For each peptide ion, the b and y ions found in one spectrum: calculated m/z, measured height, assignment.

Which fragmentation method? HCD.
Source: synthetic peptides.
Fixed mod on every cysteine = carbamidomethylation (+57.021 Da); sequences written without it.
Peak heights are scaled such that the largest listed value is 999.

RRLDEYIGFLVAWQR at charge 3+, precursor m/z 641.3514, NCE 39
157.11|56 [b2^2+] 175.12|999 [y1]
271.16|503 [b4^2+] 335.69|217 [b5^2+]
417.22|131 [b6^2+] 473.76|54 [b7^2+]
489.26|64 [y3] 502.27|175 [b8^2+]
541.32|65 [b4] 560.29|230 [y4]
575.80|199 [b9^2+] 632.35|168 [b10^2+]
659.36|268 [y5] 681.88|94 [b11^2+]
717.40|89 [b12^2+] 772.45|283 [y6]
919.51|74 [y7] 976.54|246 [y8]

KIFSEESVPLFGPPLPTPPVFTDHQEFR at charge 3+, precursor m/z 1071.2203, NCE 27
175.12|44 [y1] 226.12|14 [y3^2+]
242.19|59 [b2] 322.19|61 [y2]
389.25|45 [b3] 540.25|18 [y8^2+]
579.29|23 [y4] 605.33|32 [b5]
638.31|59 [y10^2+] 667.85|23 [b12^2+]
686.84|999 [y11^2+] 716.35|144 [y5]
734.37|52 [b6] 737.36|25 [y12^2+]
764.91|19 [b14^2+] 785.89|167 [y13^2+]
842.43|19 [y14^2+] 920.47|364 [b8]
932.42|83 [y7] 939.48|328 [y16^2+]
967.99|149 [y17^2+] 1017.53|22 [b9]
1041.53|66 [y18^2+] 1079.49|50 [y8]
1130.61|44 [b10] 1146.59|391 [y20^2+]
1196.13|26 [y21^2+] 1239.64|29 [y22^2+]
1275.61|99 [y10] 1277.68|106 [b11]
1304.17|40 [y23^2+] 1334.70|146 [b12]
1368.69|29 [y24^2+] 1372.66|249 [y11]
1412.20|39 [y25^2+] 1473.71|37 [y12]
1485.74|86 [y26^2+] 1570.76|238 [y13]
1641.89|72 [b15] 1780.90|31 [y15]
1839.99|22 [b17]

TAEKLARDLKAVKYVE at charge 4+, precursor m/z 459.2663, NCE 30
148.06|827 [y1] 173.09|479 [b2]
247.13|132 [y2] 302.13|51 [b3]
319.18|7 [y5^2+] 354.70|32 [y6^2+]
376.22|50 [b10^3+] 385.73|30 [b7^2+]
399.90|93 [b11^3+] 418.75|114 [y7^2+]
430.23|14 [b4] 431.25|7 [y11^3+]
432.93|20 [b12^3+] 443.24|999 [b8^2+]
468.95|12 [y12^3+] 475.29|386 [y8^2+]
475.62|93 [b13^3+] 499.79|56 [b9^2+]
511.64|108 [y13^3+] 529.98|359 [b14^3+]
538.29|210 [y4] 543.31|63 [b5]
554.66|359 [y14^3+] 563.00|344 [b15^3+]
563.83|185 [b10^2+] 578.34|398 [y15^3+]
599.35|100 [b11^2+] 637.36|124 [y5]
646.37|55 [y11^2+] 648.89|67 [b12^2+]
702.91|110 [y12^2+] 708.39|279 [y6]
712.93|68 [b13^2+] 766.96|41 [y13^2+]
794.46|54 [b14^2+] 836.49|28 [y7]
885.48|27 [b8] 998.56|17 [b9]

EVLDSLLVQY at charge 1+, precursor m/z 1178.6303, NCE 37
182.08|46 [y1] 229.12|999 [b2]
310.14|54 [y2] 342.20|410 [b3]
457.23|195 [b4] 544.26|302 [b5]
657.35|155 [b6] 770.43|26 [b7]

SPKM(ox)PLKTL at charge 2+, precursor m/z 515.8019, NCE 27
132.10|74 [y1] 185.09|148 [b2]
233.15|705 [y2] 313.19|328 [b3]
335.68|18 [b6^2+] 361.24|232 [y3]
399.73|328 [b7^2+] 423.76|608 [y7^2+]
450.25|999 [b8^2+] 460.22|310 [b4]
472.29|345 [y8^2+] 474.33|17 [y4]
557.28|27 [b5] 571.38|372 [y5]
670.36|599 [b6] 718.42|215 [y6]
798.45|495 [b7] 846.51|150 [y7]

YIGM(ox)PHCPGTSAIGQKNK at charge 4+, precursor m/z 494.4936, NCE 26
147.11|10 [y1] 261.16|19 [y2]
277.15|107 [b2] 287.67|24 [y5^2+]
334.18|9 [b3] 344.21|66 [y6^2+]
367.54|10 [y11^3+] 379.73|26 [y7^2+]
389.25|9 [y3] 423.25|33 [y8^2+]
438.18|8 [b7^2+] 466.57|18 [y13^3+]
473.77|7 [y9^2+] 498.92|232 [y14^3+]
547.93|33 [y15^3+] 550.81|95 [y11^2+]
566.94|999 [y16^3+] 574.33|203 [y5]
604.63|249 [y17^3+] 609.26|10 [b11^2+]
630.82|56 [y12^2+] 687.41|80 [y6]
699.35|31 [y13^2+] 747.88|333 [y14^2+]
758.45|29 [y7] 845.48|31 [y8]
849.91|16 [y16^2+]

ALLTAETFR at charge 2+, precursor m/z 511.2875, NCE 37
175.12|271 [y1] 185.13|534 [b2]
298.21|41 [b3] 322.19|60 [y2]
399.26|11 [b4] 423.24|247 [y3]
552.28|250 [y4] 623.31|583 [y5]
724.36|999 [y6] 837.45|613 [y7]
950.53|6 [y8]

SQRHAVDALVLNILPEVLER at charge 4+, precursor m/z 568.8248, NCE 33
175.12|68 [y1] 304.16|16 [y2]
371.71|200 [y6^2+] 397.70|17 [b7^2+]
417.25|36 [y3] 428.25|20 [y7^2+]
433.22|147 [b8^2+] 489.76|423 [b9^2+]
516.31|85 [y4] 539.29|687 [b10^2+]
580.30|14 [b5] 595.84|293 [b11^2+]
645.36|70 [y5] 652.86|550 [b12^2+]
709.40|140 [b13^2+] 742.41|999 [y6]
855.49|62 [y7] 865.43|27 [b8]
978.51|65 [b9] 1077.58|39 [b10]
1190.66|17 [b11]

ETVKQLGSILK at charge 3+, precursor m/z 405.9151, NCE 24
147.11|254 [y1] 187.14|25 [y3^2+]
230.66|40 [y4^2+] 231.10|21 [b2]
259.17|21 [y5^2+] 260.20|236 [y2]
315.71|44 [y6^2+] 373.28|147 [y3]
443.79|250 [y8^2+] 460.31|289 [y4]
493.32|161 [y9^2+] 517.33|999 [y5]
543.85|85 [y10^2+] 586.32|27 [b5]
630.42|148 [y6] 758.48|70 [y7]

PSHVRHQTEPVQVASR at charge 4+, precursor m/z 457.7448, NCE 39
167.10|12 [y3^2+] 175.12|321 [y1]
185.09|61 [b2] 216.63|24 [y4^2+]
262.15|206 [y2] 281.48|20 [b7^3+]
322.15|83 [b3] 333.19|832 [y3]
357.69|86 [b6^2+] 358.18|121 [b9^3+]
390.53|137 [b10^3+] 421.22|41 [b4]
421.72|270 [b7^2+] 432.26|999 [y4]
472.25|250 [b8^2+] 536.77|918 [b9^2+]
560.32|600 [y5] 577.32|115 [b5]
585.29|493 [b10^2+] 626.33|19 [y11^2+]
634.83|99 [b11^2+] 659.38|17 [y6]
698.86|25 [b12^2+] 714.38|127 [b6]
756.44|18 [y7] 842.44|83 [b7]
943.49|11 [b8] 1072.53|119 [b9]